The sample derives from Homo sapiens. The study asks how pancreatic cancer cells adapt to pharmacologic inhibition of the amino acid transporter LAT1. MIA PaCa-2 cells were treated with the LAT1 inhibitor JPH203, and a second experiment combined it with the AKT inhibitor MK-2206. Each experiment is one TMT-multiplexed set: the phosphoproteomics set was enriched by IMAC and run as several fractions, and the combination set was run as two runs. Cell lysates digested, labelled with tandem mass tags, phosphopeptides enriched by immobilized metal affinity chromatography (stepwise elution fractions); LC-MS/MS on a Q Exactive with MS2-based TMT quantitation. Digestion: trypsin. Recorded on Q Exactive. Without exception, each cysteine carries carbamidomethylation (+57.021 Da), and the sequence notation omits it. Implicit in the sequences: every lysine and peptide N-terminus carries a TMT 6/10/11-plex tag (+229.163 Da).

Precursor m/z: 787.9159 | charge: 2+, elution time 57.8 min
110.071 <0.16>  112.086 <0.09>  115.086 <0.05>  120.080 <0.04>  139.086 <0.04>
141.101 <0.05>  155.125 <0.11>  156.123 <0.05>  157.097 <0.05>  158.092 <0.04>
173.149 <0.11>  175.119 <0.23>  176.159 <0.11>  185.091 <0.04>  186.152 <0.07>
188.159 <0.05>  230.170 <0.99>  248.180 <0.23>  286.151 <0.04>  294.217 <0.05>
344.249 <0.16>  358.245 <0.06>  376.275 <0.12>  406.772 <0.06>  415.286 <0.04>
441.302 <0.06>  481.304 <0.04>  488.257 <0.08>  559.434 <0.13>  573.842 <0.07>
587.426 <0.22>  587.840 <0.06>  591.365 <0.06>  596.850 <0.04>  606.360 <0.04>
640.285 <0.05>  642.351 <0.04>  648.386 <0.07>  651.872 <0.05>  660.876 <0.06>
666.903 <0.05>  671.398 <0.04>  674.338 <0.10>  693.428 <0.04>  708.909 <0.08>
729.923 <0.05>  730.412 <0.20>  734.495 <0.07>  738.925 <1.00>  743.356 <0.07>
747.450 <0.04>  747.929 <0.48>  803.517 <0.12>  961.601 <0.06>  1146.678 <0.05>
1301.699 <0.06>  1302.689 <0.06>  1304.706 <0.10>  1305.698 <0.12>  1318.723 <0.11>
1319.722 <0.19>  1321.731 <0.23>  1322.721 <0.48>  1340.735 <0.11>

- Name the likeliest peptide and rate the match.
  KFS(ph)WGQQR
P(correct): 0.99

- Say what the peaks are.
  112.09,imm R-NH3
120.08,imm F
158.09,y1-NH3
175.12,y1
230.17,tag ion
286.15,y2-NH3
488.26,y4
559.43,a1
587.43,b1
587.84,b6-H3PO4^2+
651.87,b7-H3PO4^2+
674.34,y5
734.50,b2
738.93,precursor-H3PO4^2+
743.36,y6-H3PO4
803.52,b3-H3PO4